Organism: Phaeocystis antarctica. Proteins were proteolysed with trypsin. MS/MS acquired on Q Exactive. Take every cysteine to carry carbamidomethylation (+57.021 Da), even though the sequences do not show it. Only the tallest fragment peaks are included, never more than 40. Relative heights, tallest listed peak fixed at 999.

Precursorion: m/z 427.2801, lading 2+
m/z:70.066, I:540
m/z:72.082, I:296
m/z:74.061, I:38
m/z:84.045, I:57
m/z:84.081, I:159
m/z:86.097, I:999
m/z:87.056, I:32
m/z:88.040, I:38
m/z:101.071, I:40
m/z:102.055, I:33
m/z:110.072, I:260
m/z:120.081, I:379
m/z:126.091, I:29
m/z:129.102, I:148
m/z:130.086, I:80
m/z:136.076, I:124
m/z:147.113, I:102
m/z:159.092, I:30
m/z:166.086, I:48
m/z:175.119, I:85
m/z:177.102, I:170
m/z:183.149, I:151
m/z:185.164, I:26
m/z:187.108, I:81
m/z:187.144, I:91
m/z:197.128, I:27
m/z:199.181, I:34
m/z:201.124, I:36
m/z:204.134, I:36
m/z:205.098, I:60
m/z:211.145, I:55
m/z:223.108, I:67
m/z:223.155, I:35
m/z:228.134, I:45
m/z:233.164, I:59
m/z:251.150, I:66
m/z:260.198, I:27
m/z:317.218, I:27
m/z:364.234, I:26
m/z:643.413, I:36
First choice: PLVLNLGK (speculative)
Measured neutral mass: 852.546 Da
Fragment annotation: 70.066: immonium P, 72.082: immonium V, 84.081: immonium K-NH3, 86.097: immonium L/I, 87.056: immonium N, 129.102: y1-H2O, 130.086: y1-NH3, 147.113: y1, 183.149: a2, 187.108: y2-NH3, 204.134: y2, 211.145: b2, 228.134: int(LN), 317.218: y3, 643.413: y6